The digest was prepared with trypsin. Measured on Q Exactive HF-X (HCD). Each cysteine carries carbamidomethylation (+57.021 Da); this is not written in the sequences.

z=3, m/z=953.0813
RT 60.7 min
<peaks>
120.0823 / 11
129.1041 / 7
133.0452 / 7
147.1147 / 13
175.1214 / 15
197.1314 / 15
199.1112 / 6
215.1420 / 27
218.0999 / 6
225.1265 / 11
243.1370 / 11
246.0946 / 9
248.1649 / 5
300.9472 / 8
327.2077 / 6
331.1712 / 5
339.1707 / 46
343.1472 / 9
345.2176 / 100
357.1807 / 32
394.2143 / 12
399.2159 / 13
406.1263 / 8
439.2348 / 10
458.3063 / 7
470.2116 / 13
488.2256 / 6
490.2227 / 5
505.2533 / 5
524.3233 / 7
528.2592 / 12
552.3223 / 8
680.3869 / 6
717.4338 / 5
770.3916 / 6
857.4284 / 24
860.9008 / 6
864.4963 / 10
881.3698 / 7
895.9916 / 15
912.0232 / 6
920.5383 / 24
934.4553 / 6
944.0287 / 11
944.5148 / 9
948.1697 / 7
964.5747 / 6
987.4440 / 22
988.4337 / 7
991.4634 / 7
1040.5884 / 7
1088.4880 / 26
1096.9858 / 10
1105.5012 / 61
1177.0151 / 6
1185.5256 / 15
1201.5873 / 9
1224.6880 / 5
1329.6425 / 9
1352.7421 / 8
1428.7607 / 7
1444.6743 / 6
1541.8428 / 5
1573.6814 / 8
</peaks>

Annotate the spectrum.
120.0823 [immonium F], 133.0452 [immonium C(cam)], 175.1214 [y1], 215.1420 [a2], 218.0999 [internal-NM-CO], 225.1265 [b2-H2O], 243.1370 [b2], 246.0946 [internal-NM], 339.1707 [b3-H2O], 343.1472 [internal-PMN], 357.1807 [b3], 399.2159 [y3], 406.1263 [internal-NMC], 470.2116 [b4-H2O], 488.2256 [b4], 528.2592 [y4], 770.3916 [y6], 860.9008 [y14++], 987.4440 [y8], 991.4634 [y16++], 1088.4880 [y9], 1096.9858 [y18-NH3++], 1105.5012 [y18++], 1177.0151 [y19-NH3++], 1185.5256 [y19++], 1201.5873 [y10], 1329.6425 [y11], 1444.6743 [y12]

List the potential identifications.
EINMCPMNFFEDQLTGCEIESHR
Assignment confidence: 0.90
Looks chimeric with: LPNNLQM[Oxidation]LVFSATIPTK (2+), giving 147.1147 [y1], 248.1649 [y2], 345.2176 [y3], 439.2348 [b4], 458.3063 [y4], 552.3223 [b5], 680.3869 [b6], 864.4963 [y8]